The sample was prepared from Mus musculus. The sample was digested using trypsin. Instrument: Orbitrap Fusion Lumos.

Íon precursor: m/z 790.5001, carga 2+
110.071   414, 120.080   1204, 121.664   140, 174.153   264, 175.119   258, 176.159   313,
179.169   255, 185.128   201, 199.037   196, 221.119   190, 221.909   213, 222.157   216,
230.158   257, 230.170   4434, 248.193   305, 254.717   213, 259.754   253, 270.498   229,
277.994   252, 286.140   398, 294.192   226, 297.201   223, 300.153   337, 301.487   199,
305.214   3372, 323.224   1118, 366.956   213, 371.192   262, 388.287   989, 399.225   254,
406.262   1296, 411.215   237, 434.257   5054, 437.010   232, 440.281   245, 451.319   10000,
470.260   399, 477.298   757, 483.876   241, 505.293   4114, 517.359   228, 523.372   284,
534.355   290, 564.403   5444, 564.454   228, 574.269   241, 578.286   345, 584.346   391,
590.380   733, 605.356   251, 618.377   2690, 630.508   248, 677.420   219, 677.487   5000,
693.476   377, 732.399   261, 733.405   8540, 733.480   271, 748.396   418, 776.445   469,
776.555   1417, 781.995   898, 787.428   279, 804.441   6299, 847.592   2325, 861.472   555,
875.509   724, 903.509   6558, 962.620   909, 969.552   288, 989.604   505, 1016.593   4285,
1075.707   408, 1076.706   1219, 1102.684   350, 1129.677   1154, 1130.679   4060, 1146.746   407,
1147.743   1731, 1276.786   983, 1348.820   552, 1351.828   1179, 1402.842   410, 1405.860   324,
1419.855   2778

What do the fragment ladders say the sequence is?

Precursor m/z 790.5001, charge 2+, neutral mass 1578.986 Da.

y fragments, read from the C-terminus, starting with one water and one proton (19.018):
y1 451.319: +432.301 = K(+304.21)
y2 564.403: +113.084 = L/I
y3 677.487: +113.084 = L/I
y4 776.555: +99.068 = V
y5 847.592: +71.037 = A
y6 962.620: +115.028 = D
y7 1075.707: +113.087 = L/I
y8 1146.746: +71.039 = A
From the last y ion to the whole peptide (MH+): 433.25 = E with the terminal +304.21

b ions: N-terminus first, starting mass one proton (1.007):
b1 434.257: +433.250 = E with the terminal +304.21
b2 505.293: +71.036 = A
b3 618.377: +113.084 = L/I
b4 733.405: +115.028 = D
b5 804.441: +71.036 = A
b6 903.509: +99.068 = V
b7 1016.593: +113.084 = L/I
b8 1129.677: +113.084 = L/I
From the final b ion to the full peptide (MH+, water subtracted): 432.31 = K(+304.21)

It matches (tmtpro)-EALDAVLIK(tmtpro), which is 1578.984 Da by calculation. Note that the steps do not separate L from I.

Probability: 0.99
Peak labels:
internal-AL 185.128
internal-DAV 286.140
internal-ALD 300.153
cleaved tag 305.214
internal-ALDA 371.192
internal-LDAV 399.225
a1 406.262
b1 434.257
y1 451.319
a2 477.298
b2 505.293
y2 564.403
a3 590.380
b3 618.377
y3 677.487
b4 733.405
a5 776.445
y4 776.555
b5 804.441
y5 847.592
a6 875.509
b6 903.509
y6 962.620
b7 1016.593
y7 1075.707
b8 1129.677
y8 1146.746